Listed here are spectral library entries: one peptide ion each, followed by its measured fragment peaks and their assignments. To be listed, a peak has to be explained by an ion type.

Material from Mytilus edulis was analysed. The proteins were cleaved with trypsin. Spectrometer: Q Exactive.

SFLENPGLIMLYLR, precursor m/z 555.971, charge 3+
695.3878/100 (y5)
564.3484/60 (y4)
207.1118/50 (a2)
808.4716/45 (y6)
451.2644/41 (y3)
175.1185/22 (y1)
235.1073/19 (b2)
120.0805/18 (imm F)
217.1357/17 (int. IM-CO)
1075.6273/12 (y9)
249.1584/12 (int. LY-CO)
434.2383/12 (y3-NH3)
245.1304/12 (int. IM)
243.1332/12 (int. LE)
136.0753/11 (imm Y)
978.5762/11 (y8)
858.4333/11 (b8)
745.3524/10 (b7)
591.2726/9 (b5)
268.1651/9 (int. PGL)
728.3278/9 (b7-NH3)
277.1534/8 (int. LY)
921.5556/8 (y7)
155.0810/8 (int. PG)
288.2021/8 (y2)
357.1758/8 (int. LEN)
271.1753/5 (y2-NH3)
215.1382/4 (int. LE-CO)
678.3583/3 (y5-NH3)
212.1013/3 (int. NP)
381.2487/3 (int. PGLI)
348.1908/3 (b3)
382.2080/2 (int. NPGL)
158.0918/2 (y1-NH3)
547.3162/2 (y4-NH3)
Confidence in the match: 99%

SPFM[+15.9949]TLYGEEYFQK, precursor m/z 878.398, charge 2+
1063.4685/100 (y8)
900.4047/71 (y7)
332.1600/64 (b3)
585.3044/57 (y4)
157.0966/53 (a2)
422.2399/53 (y3)
185.0913/51 (b2)
136.0753/47 (imm Y)
314.1498/45 (b3-H2O)
1176.5602/40 (y9)
129.1020/40 (y1-H2O)
479.1879/40 (b4)
1278.5952/39 (y10 13C)
258.1450/38 (y2-NH3)
257.1601/36 (y2-H2O)
1277.6014/34 (y10)
714.3384/30 (y5)
392.1618/29 (int. PFM[+15.9949])
275.1700/26 (y2)
147.1120/26 (y1)
1360.6353/24 (y11-CH4SO)
580.2388/22 (b5)
415.1956/20 (b4-CH4SO)
562.2309/20 (b5-H2O)
130.0856/19 (y1-NH3)
693.3198/11 (b6)
316.1132/11 (int. GEE)
675.3120/11 (b6-H2O)
215.1380/10 (int. TL)
276.1329/10 (int. FQ)
493.2079/9 (int. PFM[+15.9949]T)
665.3339/9 (a6)
Confidence in the match: 99%

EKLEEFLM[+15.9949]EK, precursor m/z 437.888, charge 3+
120.0805/100 (imm F)
129.1019/36 (y1-H2O)
423.1891/29 (y3)
536.2731/28 (y4)
102.0549/23 (a1)
472.2752/23 (a4)
240.1336/20 (b2-H2O)
359.1911/18 (y3-CH4SO)
258.1437/16 (b2)
353.2169/14 (b3-H2O)
233.1637/13 (int. FL-CO)
147.1124/12 (y1)
276.1544/11 (y2)
482.2617/10 (b4-H2O)
619.3442/9 (y5-CH4SO)
683.3422/8 (y5)
130.0860/7 (y1-NH3)
611.3033/6 (b5-H2O)
243.1319/5 (int. LE)
277.0844/4 (int. M[+15.9949]E)
261.1589/4 (int. FL)
371.2273/4 (b3)
500.2737/4 (b4)
372.1780/4 (int. LEE)
215.1384/3 (int. LE-CO)
249.0917/3 (int. M[+15.9949]E-CO)
261.1255/3 (int. LM[+15.9949])
342.1770/3 (y5++)
Confidence in the match: 99%

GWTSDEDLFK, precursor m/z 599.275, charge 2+
216.1127/100 (a2)
954.4388/71 (y8)
244.1076/70 (b2)
853.3918/52 (y7)
86.0965/39 (imm L/I)
294.1805/39 (y2)
120.0805/36 (imm F)
147.1122/29 (y1)
129.1018/27 (y1-H2O)
651.3330/23 (y5)
159.0909/23 (imm W)
766.3580/21 (y6)
84.0810/21 (imm K-NH3)
407.2659/21 (y3)
447.1331/19 (int. SDED)
130.0858/18 (y1-NH3)
522.2911/18 (y4)
360.1026/18 (int. DED)
84.0445/13 (imm E-H2O)
245.0760/12 (int. DE)
201.1225/12 (int. DL-CO)
229.1174/7 (int. DL)
102.0549/7 (imm E)
326.1688/6 (y5++)
936.4227/6 (y8-H2O)
Confidence in the match: 99%

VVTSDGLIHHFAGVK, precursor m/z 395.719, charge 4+
120.0805/100 (imm F)
171.1485/48 (a2)
658.3636/44 (y6)
110.0710/42 (imm H)
129.1019/40 (y1-H2O)
795.4223/37 (y7)
147.1121/34 (y1)
130.0858/31 (y1-NH3)
521.3036/24 (y5)
398.2151/21 (y7++)
374.2360/18 (y4)
260.0858/17 (int. SDG)
539.8096/13 (y10++)
251.1488/12 (int. IH)
303.2022/11 (y3)
201.1225/11 (int. VT)
173.1279/11 (int. VT-CO)
199.1429/10 (b2)
640.8430/10 (y12++)
275.1237/9 (int. HH)
908.5045/8 (y8)
285.1339/8 (int. HF)
203.0647/7 (int. SD)
373.1706/7 (int. SDGL)
454.7554/5 (y8++)
597.3248/4 (y11++)
Confidence in the match: 99%

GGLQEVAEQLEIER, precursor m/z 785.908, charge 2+
987.5117/100 (y8)
1086.5703/62 (y9)
1215.6169/47 (y10)
916.4697/40 (y7)
175.1186/35 (y1)
228.1333/17 (b3)
898.4605/8 (y7-H2O)
485.2357/7 (b5)
659.3677/7 (y5)
304.1611/7 (y2)
546.2848/6 (y4)
777.3914/6 (precursor-NH3++)
339.1657/5 (b4-NH3)
Confidence in the match: 99%